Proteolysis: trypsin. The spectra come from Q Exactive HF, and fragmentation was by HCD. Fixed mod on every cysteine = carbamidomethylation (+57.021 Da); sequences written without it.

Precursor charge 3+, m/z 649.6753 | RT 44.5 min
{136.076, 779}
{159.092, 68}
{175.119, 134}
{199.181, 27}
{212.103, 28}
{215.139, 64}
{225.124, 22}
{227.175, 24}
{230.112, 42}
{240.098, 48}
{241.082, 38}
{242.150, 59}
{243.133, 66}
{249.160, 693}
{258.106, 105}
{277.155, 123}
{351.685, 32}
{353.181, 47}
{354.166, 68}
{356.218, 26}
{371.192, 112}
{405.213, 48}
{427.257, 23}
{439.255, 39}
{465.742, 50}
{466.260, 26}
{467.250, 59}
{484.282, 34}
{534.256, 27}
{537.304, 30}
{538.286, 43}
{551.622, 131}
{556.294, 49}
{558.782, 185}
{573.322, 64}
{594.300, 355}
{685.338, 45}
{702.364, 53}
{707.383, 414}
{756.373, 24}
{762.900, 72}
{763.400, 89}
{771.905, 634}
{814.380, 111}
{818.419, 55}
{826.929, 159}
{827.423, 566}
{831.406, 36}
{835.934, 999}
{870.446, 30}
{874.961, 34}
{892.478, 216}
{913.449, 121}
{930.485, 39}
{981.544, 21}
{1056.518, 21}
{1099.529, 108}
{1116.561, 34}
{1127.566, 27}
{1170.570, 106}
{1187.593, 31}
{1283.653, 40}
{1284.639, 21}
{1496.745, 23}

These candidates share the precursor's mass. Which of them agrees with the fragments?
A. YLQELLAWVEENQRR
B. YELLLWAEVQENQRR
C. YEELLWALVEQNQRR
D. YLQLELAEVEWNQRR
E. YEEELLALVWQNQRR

A, sequence YLQELLAWVEENQRR.

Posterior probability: 99%
Assigned peaks: imm(Y) (136.076); imm(W) (159.092); y1 (175.119); LL-28 internal (199.181); EL-28 internal (215.139); EL-18 internal (225.124); LL internal (227.175); LQ internal (242.150); EL internal (243.133); a2 (249.160); b2 (277.155); y5(2+) (351.685); LQE-18 internal (353.181); ELL internal (356.218); LQE internal (371.192); b3 (405.213); ELLA internal (427.257); y7(2+) (465.742); b4 (534.256); y4-17 (556.294); y8(2+) (558.782); y4 (573.322); y9(2+) (594.300); y5-17 (685.338); y5 (702.364); y11(2+) (707.383); y12-18(2+) (762.900); y12-17(2+) (763.400); y12(2+) (771.905); y6-17 (814.380); y13-18(2+) (826.929); y13-17(2+) (827.423); y6 (831.406); y13(2+) (835.934); y14(2+) (892.478); y7-17 (913.449); y8-17 (1099.529); y8 (1116.561); y9-17 (1170.570); y9 (1187.593); y10-17 (1283.653)